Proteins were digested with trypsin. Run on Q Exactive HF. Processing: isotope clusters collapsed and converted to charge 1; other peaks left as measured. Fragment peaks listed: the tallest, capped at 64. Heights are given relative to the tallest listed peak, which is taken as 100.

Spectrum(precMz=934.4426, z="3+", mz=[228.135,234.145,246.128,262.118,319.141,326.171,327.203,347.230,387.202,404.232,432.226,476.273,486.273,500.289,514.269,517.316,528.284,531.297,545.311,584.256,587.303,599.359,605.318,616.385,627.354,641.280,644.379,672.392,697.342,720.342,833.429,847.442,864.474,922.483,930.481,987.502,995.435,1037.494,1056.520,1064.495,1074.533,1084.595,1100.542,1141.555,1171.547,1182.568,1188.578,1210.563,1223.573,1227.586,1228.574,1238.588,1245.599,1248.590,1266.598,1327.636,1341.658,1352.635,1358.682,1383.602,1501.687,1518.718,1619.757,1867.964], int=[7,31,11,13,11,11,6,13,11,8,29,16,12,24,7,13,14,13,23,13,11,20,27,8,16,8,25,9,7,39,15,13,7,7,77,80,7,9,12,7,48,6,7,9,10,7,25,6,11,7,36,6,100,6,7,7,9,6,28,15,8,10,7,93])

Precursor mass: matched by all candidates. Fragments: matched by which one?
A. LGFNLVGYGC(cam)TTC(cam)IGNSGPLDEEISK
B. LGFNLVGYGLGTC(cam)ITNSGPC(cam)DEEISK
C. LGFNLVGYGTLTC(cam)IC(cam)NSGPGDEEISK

A (LGFNLVGYGC(cam)TTC(cam)IGNSGPLDEEISK). Matching b and y ions: 18 for A, 9 for B and 9 for C.

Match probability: 99%
Fragment ions:
ion	m/z
int NL	228.135
y2	234.145
int FN	262.118
int GFN	319.141
int PLD	326.171
int NLV	327.203
y3	347.230
a4	404.232
b4	432.226
y4	476.273
a5	517.316
b5-NH3	528.284
b5	545.311
int PLDEE	584.256
y5-H2O	587.303
y5	605.318
a6	616.385
b6-NH3	627.354
b6	644.379
int PLDEEI	697.342
y6	720.342
y7	833.429
b8-NH3	847.442
y8	930.481
y9	987.502
y10-H2O	1056.520
b10-NH3	1064.495
y10	1074.533
y11-NH3	1171.547
b11	1182.568
y11	1188.578
y12-H2O	1227.586
y12-NH3	1228.574
y12	1245.599
b12-NH3	1266.598
y13-NH3	1341.658
y13	1358.682
y14-NH3	1501.687
y14	1518.718
y15	1619.757